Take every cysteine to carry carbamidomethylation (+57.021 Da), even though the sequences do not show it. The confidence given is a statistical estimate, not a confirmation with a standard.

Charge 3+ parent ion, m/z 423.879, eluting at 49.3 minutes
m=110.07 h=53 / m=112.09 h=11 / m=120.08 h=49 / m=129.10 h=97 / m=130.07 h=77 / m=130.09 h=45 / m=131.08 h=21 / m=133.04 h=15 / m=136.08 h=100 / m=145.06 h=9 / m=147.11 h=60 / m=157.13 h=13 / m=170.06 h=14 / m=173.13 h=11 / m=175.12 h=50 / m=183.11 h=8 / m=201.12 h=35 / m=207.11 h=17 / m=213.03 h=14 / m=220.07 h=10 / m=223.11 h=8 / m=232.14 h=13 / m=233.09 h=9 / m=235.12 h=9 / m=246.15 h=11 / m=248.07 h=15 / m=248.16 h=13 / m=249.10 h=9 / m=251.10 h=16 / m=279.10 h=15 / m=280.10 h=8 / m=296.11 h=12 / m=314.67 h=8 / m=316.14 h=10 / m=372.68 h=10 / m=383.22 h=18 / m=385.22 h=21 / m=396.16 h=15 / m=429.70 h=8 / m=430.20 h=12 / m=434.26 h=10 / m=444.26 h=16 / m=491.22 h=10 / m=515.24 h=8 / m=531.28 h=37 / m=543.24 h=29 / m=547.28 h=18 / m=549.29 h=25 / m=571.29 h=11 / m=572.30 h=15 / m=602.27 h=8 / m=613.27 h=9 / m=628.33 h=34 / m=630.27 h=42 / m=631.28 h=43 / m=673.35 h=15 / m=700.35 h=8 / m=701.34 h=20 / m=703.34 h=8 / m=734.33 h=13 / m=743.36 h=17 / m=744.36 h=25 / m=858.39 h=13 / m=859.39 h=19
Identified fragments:
110.07 imm(H)
120.08 imm(F)
129.10 y1-18
130.09 y1-17
145.06 b2
147.11 y1
248.16 y2
314.67 y6^2
396.16 b5
531.28 y5
628.33 y6
Putative IDs:
* SGGGHFVPPGETK (confidence 99%)
Modified residues: none | Elemental formula: C56H84N16O18 | Matched intensity: 30% | Source protein: 182 kDa tankyrase-1-binding protein (Tnks1bp1, P58871) | Protein's organism: Mus musculus

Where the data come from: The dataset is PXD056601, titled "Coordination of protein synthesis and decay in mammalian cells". Species: Mus musculus. Digestion: trypsin. Instrument = Orbitrap Exploris 480; fragmentation = HCD.